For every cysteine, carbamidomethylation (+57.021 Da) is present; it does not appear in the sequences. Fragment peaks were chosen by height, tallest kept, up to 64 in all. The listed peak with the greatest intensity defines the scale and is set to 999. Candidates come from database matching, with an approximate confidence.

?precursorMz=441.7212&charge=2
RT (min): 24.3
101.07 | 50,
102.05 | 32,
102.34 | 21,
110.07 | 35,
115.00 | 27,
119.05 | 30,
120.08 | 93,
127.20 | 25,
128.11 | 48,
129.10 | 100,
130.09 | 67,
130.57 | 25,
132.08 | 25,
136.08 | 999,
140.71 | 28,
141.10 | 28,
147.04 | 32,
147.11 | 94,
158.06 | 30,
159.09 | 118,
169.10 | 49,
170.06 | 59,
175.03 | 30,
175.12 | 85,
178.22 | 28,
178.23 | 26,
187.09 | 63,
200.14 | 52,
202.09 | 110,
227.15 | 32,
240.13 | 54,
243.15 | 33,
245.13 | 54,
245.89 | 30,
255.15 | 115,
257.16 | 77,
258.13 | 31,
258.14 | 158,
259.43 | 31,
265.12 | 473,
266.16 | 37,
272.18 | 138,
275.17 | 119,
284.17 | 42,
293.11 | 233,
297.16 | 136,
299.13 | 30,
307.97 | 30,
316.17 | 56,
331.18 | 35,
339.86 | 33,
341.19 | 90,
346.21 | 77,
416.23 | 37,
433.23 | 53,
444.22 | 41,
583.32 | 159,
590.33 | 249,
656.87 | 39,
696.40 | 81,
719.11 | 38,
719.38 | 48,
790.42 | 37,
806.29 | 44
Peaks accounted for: {"101.07": "imm(Q)", "102.05": "imm(E)", "120.08": "imm(F)", "129.10": "y1-H2O", "130.09": "y1-NH3", "136.08": "imm(Y)", "141.10": "int. PA-CO", "147.11": "y1", "169.10": "int. PA", "245.13": "int. FP", "257.16": "y2-H2O", "258.14": "y2-NH3", "265.12": "a2", "275.17": "y2", "293.11": "b2", "297.16": "int. PAQ", "316.17": "int. FPA", "346.21": "y3", "444.22": "int. FPAQ", "590.33": "y5", "719.38": "y6"}
Assignment: YEFPAQK
Posterior probability: 95%
Calculated mass: 881.4283 Da
Share of listed intensity explained: 60%
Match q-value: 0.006
Species: Flavobacterium johnsoniae
Measured neutral mass: 881.428 Da
Residues the ladder does not order: F3-P4

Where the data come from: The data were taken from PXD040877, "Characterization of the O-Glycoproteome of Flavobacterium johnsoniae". Sampled organism(s): Flavobacterium johnsoniae UW101. Sample conditions: strain: UW101; extract: SDS-PAGE gel bands, trypsin digest. Protein cleavage by trypsin. Instrument of acquisition: Orbitrap Fusion Lumos.